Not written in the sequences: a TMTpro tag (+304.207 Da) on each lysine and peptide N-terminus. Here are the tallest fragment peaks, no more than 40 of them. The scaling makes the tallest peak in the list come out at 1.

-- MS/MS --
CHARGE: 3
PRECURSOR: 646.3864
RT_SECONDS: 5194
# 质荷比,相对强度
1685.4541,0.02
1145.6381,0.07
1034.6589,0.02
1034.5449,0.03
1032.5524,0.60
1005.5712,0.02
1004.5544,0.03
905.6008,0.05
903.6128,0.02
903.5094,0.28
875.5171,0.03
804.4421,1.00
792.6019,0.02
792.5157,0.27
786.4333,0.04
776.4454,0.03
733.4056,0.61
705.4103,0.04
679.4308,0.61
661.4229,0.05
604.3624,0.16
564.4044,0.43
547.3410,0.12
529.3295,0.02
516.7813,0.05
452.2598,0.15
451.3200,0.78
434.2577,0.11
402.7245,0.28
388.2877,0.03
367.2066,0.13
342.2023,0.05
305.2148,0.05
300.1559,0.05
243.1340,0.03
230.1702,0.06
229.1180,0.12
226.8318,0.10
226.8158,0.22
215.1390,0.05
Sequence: ELGEAVEIIDLK, secure
PTMs: only the fixed ones
Elemental formula: C75[13C]14H151N15[15N]4O27
Theoretical neutral mass: 1936.1378 Da
Cleavages seen: 11 of 11
Protein match: Putative flavoprotein (Bd1997, Q6MLL1)
Species: Bdellovibrio bacteriovorus
Fragment ions:
804.4421,b5+
451.3200,y1+
733.4056,b4+
679.4308,y3+
1032.5524,b7+
564.4044,y2+
903.5094,b6+
792.5157,y4+
604.3624,b3+
229.1180,internal VE
547.3410,b2+
434.2577,b1+
1145.6381,b8+
305.2148,whole tag
661.4229,y3-H2O+
215.1390,internal EI-CO
342.2023,internal VEI
300.1559,internal LGE
905.6008,y5+
705.4103,a4+
786.4333,b5-H2O+
875.5171,a6+
1004.5544,a7+
776.4454,a5+
243.1340,internal EI
529.3295,b2-H2O+

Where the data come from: Species of origin: Bdellovibrio bacteriovorus HD100. Sample details: strain: HD100 and K-12 MG1655; material: cell pellet; genotype: wild type; medium: Ca/HEPES buffer. The digest was prepared with trypsin. Data were collected on Orbitrap Fusion Lumos.